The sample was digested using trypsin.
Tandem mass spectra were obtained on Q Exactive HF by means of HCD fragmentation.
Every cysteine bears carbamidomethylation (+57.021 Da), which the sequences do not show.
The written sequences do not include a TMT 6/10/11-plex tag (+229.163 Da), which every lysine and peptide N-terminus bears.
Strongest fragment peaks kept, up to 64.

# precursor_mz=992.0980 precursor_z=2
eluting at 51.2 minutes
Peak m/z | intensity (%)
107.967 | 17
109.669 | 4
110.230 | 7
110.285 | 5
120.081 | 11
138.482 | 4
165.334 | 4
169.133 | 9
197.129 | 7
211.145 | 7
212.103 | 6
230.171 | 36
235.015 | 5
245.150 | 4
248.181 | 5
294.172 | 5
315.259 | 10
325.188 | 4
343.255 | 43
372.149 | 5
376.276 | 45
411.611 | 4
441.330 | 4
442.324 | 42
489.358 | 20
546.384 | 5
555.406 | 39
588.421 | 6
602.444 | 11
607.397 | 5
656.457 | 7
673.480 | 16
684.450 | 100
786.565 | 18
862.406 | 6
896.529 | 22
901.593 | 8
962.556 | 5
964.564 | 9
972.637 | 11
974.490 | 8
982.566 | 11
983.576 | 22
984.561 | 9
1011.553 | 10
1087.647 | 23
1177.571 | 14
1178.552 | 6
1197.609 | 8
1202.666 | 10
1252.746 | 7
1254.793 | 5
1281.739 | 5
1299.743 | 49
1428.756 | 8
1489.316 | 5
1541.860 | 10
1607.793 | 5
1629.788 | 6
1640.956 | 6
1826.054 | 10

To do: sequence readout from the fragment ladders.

The neutral mass calculated from the precursor m/z 992.0980 and charge 2+ is 1982.181 Da.

y series, C-terminal end first, starting from the mass of water plus a proton (19.018):
y1 376.276: +357.258 = K(+229.16)
y2 489.358: +113.082 = L/I
y3 602.444: +113.086 = L/I
y4 673.480: +71.036 = A
y5 786.565: +113.085 = L/I
y6 901.593: +115.028 = D
y7 972.637: +71.044 = A
y8 1087.647: +115.010 = D
y9 1202.666: +115.019 = a mass that would fit D
y11 1428.756: +226.090 = a gap that could be E + P
y12 1541.860: +113.104 = L/I
Beyond the last y ion, up to the whole peptide (MH+): 441.33 = a gap that could be L/I + V, after taking off the terminal +229.16

The b ions, taken from the N-terminus, build up from a proton (1.007):
b1 343.255: +342.248 = L/I with the terminal +229.16
b2 442.324: +99.069 = V
b3 555.406: +113.082 = L/I
b4 684.450: +129.044 = E
b6 896.529: +212.079 = a gap that could be D + P
b7 1011.553: +115.024 = D
b9 1197.609: +186.056 = a gap that could be A + D, or E + G

Given the precursor mass, the b ion at 684.450 and the y ion at 1202.666 break bonds that are 97.08 apart: P

So far the sequence reads LVLEP{115.019}DADLALLK, with masses in place of the unread parts. Mass does not tell L from I, so L stands for either.

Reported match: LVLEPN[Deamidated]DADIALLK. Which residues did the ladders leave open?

115.019: N[Deamidated], 115.027 by calculation
Its calculated mass is 1982.171 Da, and the precursor gives 1982.181.

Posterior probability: 99%
Fragment assignments: 230.171 -> cleaved tag | 315.259 -> a1 | 343.255 -> b1 | 376.276 -> y1 | 442.324 -> b2 | 489.358 -> y2 | 555.406 -> b3 | 602.444 -> y3 | 656.457 -> y4-NH3 | 673.480 -> y4 | 684.450 -> b4 | 786.565 -> y5 | 896.529 -> b6 | 901.593 -> y6 | 972.637 -> y7 | 983.576 -> precursor-NH3^2+ | 1011.553 -> b7 | 1087.647 -> y8 | 1197.609 -> b9 | 1202.666 -> y9 | 1281.739 -> y10-H2O | 1299.743 -> y10 | 1428.756 -> y11 | 1541.860 -> y12